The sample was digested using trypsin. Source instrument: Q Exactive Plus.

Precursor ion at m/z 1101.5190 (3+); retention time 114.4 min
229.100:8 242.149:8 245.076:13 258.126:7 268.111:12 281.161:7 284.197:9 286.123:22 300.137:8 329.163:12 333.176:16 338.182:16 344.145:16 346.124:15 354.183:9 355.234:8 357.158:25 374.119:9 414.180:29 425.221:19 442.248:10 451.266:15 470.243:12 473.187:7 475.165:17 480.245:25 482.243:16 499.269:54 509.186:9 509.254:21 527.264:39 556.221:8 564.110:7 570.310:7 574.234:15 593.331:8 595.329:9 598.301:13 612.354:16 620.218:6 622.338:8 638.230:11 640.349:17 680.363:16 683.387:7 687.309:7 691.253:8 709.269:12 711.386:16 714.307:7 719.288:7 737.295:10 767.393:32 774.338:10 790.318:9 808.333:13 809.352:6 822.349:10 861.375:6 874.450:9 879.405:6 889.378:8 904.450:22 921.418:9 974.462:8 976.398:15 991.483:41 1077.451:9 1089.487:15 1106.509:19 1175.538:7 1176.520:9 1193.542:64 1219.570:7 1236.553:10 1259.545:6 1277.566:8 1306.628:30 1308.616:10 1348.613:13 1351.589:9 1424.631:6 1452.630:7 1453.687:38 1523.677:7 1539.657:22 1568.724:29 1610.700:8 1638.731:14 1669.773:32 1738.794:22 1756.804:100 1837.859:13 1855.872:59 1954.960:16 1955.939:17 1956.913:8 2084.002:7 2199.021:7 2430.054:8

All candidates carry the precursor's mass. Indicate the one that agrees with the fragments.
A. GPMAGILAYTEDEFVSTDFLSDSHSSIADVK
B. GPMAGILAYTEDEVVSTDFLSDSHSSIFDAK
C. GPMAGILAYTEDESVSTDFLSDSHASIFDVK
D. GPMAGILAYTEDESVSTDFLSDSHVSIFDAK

B
Ion types: b and y; matched: 13 for A, 27 for B, 12 for C and 16 for D.

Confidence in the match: 0.99
Fragment matches:
| m/z | ion |
|---|---|
| 333.176 | y3 |
| 480.245 | y4 |
| 593.331 | y5 |
| 680.363 | y6 |
| 767.393 | y7 |
| 904.450 | y8 |
| 991.483 | y9 |
| 1106.509 | y10 |
| 1193.542 | y11 |
| 1306.628 | y12 |
| 1453.687 | y13 |
| 1568.724 | y14 |
| 1669.773 | y15 |
| 1756.804 | y16 |
| 1855.872 | y17 |
| 1954.960 | y18 |
| 2084.002 | y19 |
| 2199.021 | y20 |
| 286.123 | b3 |
| 357.158 | b4 |
| 414.180 | b5 |
| 527.264 | b6 |
| 640.349 | b7 |
| 711.386 | b8 |
| 874.450 | b9 |
| 1219.570 | b12 |
| 1348.613 | b13 |
| 974.462 | y9-NH3 |
| 1089.487 | y10-NH3 |
| 1175.538 | y11-H2O |
| 1176.520 | y11-NH3 |
| 1738.794 | y16-H2O |
| 1837.859 | y17-H2O |
| 268.111 | b3-H2O |
| 509.254 | b6-H2O |
| 622.338 | b7-H2O |
| 258.126 | a3 |
| 329.163 | a4 |
| 499.269 | a6 |
| 612.354 | a7 |
| 683.387 | a8 |
| 229.100 | PM internal |
| 242.149 | AGI internal |
| 245.076 | ED internal |
| 284.197 | GIL internal |
| 300.137 | PMA internal |
| 344.145 | DEV internal |
| 346.124 | TED internal |
| 355.234 | AGIL internal |
| 374.119 | EDE internal |
| 470.243 | PMAGI internal |
| 473.187 | EDEV internal |
| 475.165 | TEDE internal |
| 509.186 | YTED internal |